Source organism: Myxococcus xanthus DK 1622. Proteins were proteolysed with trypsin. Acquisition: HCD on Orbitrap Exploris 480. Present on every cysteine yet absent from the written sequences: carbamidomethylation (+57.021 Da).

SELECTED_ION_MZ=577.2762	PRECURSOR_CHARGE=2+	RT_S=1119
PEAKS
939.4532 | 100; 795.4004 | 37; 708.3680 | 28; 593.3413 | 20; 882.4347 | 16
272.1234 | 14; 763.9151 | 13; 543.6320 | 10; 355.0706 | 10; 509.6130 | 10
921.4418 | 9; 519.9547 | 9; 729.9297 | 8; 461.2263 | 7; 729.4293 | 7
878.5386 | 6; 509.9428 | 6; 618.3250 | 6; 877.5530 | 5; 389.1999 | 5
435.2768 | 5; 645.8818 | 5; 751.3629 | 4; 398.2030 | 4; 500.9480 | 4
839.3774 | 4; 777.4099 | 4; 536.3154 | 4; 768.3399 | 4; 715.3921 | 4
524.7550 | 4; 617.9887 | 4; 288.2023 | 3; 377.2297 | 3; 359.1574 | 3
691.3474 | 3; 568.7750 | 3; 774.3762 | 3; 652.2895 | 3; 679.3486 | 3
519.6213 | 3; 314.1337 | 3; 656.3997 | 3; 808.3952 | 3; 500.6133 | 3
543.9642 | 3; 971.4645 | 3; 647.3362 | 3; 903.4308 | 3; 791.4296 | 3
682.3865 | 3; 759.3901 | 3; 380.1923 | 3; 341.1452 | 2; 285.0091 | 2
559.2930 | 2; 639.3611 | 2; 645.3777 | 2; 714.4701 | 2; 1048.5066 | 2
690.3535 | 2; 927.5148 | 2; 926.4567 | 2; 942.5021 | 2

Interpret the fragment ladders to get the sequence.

A precursor at m/z 577.2762 with charge 2+ means a neutral mass of 1152.538 Da.

Reading the y ions from the C-terminus, with water plus a proton (19.018) as the start:
y2 288.2023: +269.1845 = possibly L/I + R
y3 435.2768: +147.0745 = F
y4 536.3154: +101.0386 = T
y5 593.3413: +57.0259 = G
y6 708.3680: +115.0267 = tentatively D
y7 795.4004: +87.0324 = S
y8 882.4347: +87.0343 = S
y9 939.4532: +57.0185 = G
Remaining mass between the last y ion and MH+: 214.09 = possibly D + V

Reading from the N-terminal end, the b series starts at a proton (1.007):
b? 272.1234: +271.1161 = possibly D + R
b? 359.1574: +87.0340 = S

Together the steps give <gap 214.09>GSS<gap 115.0267>GTF<gap 269.1845>, with each open stretch written as its mass.

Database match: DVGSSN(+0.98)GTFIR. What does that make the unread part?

214.09 Da is DV, whose residues add up to 214.095.
115.0267 Da is N(+0.98), whose residues add up to 115.027.
269.1845 Da is IR, whose residues add up to 269.185.
Whole peptide: calculated 1152.541 Da, measured 1152.538.

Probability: 99%
Peak identities:
b3: 272.12
y2: 288.20
b4-H2O: 341.15
b4: 359.16
y7-H2O++: 389.20
y7++: 398.20
y3: 435.28
y9-H2O++: 461.23
y4: 536.32
prec-NH3++: 568.78
y5: 593.34
y6-H2O: 690.35
y6-NH3: 691.35
y6: 708.37
y7: 795.40
y8: 882.43
y9-H2O: 921.44
y9: 939.45